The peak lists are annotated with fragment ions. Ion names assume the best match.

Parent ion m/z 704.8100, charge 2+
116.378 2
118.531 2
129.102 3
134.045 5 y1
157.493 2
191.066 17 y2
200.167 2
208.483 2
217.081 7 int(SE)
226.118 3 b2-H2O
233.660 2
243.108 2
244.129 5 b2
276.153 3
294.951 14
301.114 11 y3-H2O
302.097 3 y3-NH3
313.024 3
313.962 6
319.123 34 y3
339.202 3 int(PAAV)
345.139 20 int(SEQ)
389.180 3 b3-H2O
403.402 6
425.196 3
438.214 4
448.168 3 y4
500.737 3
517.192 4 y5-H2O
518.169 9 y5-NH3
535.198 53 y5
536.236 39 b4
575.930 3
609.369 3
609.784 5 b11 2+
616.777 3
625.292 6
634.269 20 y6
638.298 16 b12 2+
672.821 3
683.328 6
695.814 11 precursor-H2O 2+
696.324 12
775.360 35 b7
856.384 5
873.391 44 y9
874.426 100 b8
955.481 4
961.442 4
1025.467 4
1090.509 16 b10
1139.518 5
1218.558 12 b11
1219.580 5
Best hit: DKYEPAAVSEQGD - high, 99%
Formula: C59H89N15O25 | Mass error: -7.1 ppm | Matched intensity: 79% | Bonds covered: 8 of 12 | Protein match: Sodium/potassium-transporting ATPase subunit alpha-1 (ATP1A1, P05023) | Position in protein: 8-20 | Measured neutral mass: 1407.605 Da

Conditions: Biological source: Homo sapiens. The method of fragmentation was HCD.